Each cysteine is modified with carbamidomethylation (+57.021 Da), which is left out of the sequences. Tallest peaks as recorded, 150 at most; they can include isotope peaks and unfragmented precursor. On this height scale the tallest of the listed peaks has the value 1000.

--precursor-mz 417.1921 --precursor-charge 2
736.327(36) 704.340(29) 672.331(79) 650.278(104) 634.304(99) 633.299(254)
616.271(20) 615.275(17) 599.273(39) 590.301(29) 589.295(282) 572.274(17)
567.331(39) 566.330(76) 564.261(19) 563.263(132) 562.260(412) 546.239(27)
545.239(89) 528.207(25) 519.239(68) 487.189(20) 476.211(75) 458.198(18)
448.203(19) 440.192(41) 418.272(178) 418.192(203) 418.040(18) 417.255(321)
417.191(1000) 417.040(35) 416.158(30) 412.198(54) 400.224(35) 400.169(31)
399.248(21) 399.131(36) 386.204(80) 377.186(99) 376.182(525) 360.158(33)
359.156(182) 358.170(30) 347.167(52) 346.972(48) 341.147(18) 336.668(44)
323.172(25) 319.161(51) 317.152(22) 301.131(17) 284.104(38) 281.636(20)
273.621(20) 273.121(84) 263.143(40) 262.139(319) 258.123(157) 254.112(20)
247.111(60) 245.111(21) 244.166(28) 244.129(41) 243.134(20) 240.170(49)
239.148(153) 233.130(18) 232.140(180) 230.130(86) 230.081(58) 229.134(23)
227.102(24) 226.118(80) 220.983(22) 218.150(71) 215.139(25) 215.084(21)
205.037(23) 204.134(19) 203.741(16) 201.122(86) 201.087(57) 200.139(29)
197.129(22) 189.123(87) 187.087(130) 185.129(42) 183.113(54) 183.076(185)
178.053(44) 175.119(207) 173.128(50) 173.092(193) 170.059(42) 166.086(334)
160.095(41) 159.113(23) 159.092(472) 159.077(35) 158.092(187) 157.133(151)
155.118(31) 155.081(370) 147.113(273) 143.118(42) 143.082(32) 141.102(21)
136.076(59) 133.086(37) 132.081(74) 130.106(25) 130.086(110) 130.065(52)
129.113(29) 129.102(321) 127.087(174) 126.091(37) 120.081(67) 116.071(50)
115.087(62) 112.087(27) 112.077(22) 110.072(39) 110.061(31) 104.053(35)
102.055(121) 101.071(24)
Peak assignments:
a1	102.055
y1-H2O	129.102
y1-NH3	130.086
y1	147.113
immonium W	159.092
immonium W+i	160.095
a2	173.092
b2-H2O	183.076
b2	201.087
a3	244.129
y2-NH3	245.111
b3-H2O	254.112
y2	262.139
y2+i	263.143
y4-NH3(2+)	273.121
y4-NH3(2+)+i	273.621
y4(2+)	281.636
y5(2+)	317.152
y3-H2O	358.170
y3-NH3	359.156
y3-NH3+i	360.158
y3	376.182
y3+i	377.186
internal WND	416.158
precursor(2+)	417.191
b4-H2O	440.192
y4-NH3	545.239
y4-NH3+i	546.239
y4	562.260
y4+i	563.263
y4+2i	564.261
y5-NH3	616.271
y5	633.299
y5+i	634.304
y6	704.340
Likeliest peptide: EAAWNDK
ID confidence: very strong, 99%
Mods: none
Precursor error: -2.3 ppm
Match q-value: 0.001
Measured neutral mass: 832.370 Da
Stretches of unproven order: none

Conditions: Peptides were generated by digestion with trypsin. The experiment used Q Exactive as its mass spectrometer.